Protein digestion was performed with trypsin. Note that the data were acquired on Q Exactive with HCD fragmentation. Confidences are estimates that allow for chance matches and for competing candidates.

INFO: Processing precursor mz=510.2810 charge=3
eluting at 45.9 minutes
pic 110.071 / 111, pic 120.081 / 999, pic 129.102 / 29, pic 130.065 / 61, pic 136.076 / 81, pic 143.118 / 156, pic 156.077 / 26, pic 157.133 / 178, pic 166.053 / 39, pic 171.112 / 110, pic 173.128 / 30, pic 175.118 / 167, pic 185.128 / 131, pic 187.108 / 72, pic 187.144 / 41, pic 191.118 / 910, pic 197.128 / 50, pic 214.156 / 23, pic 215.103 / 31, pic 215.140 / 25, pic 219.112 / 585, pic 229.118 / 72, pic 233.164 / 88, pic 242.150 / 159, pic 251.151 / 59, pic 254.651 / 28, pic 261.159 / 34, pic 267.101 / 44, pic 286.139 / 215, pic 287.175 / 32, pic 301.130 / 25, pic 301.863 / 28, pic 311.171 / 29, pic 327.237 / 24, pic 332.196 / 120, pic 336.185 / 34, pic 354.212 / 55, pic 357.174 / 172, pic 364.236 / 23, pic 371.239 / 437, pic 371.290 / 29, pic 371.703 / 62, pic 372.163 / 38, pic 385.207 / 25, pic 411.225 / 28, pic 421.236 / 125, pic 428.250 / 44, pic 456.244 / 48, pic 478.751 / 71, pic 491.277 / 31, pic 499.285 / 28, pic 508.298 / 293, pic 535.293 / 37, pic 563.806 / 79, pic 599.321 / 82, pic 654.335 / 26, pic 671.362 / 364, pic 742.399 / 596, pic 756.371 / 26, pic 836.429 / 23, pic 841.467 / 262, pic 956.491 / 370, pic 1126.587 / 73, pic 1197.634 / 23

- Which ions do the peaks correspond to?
  175.12 = y1+ +R, 371.24 = y3+ +PV, 508.30 = y4+ +H, 254.65 = y4++, 671.36 = y5+ +Y, 336.19 = y5++, 742.40 = y6+ +A, 371.70 = y6++, 841.47 = y7+ +V, 421.24 = y7++, 956.49 = y8+ +D, 478.75 = y8++, 535.29 = y9++ +L, 563.81 = y10++ +G, 1197.63 = y11+ +A, 599.32 = y11++, 219.11 = b2+ +AF, 332.20 = b3+ +L, 354.21 = y3-NH3+, 491.28 = y4-NH3+, 654.34 = y5-NH3+, 191.12 = a2+, 143.12 = int(GL-CO), 157.13 = int(LA-CO), 171.11 = int(GL), 185.13 = int(LA), 187.11 = int(DV-CO), 197.13 = int(PV), 215.10 = int(DV), 229.12 = int(LD), 233.16 = int(FL-CO), 242.15 = int(LAG), 261.16 = int(FL), 286.14 = int(GLD), 301.13 = int(YH), 357.17 = int(AGLD), 372.16 = int(AYH), 385.21 = int(GLDV), 110.07 = imm(H), 120.08 = imm(F), 136.08 = imm(Y)

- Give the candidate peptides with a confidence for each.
  AFLAGLDVAYHPVR (prob. 99%)

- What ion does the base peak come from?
  The ion at m/z 120.081 is imm(F), corresponding to the immonium ion of phenylalanine.

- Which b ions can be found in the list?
  b2 and b3.

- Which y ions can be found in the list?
  y1, y3, y4, y5, y6, y7, y8, y9, y10 and y11.

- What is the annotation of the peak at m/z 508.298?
  That's y4+ at m/z 508.298, in other words the last 4 residues (HPVR), charge 1+.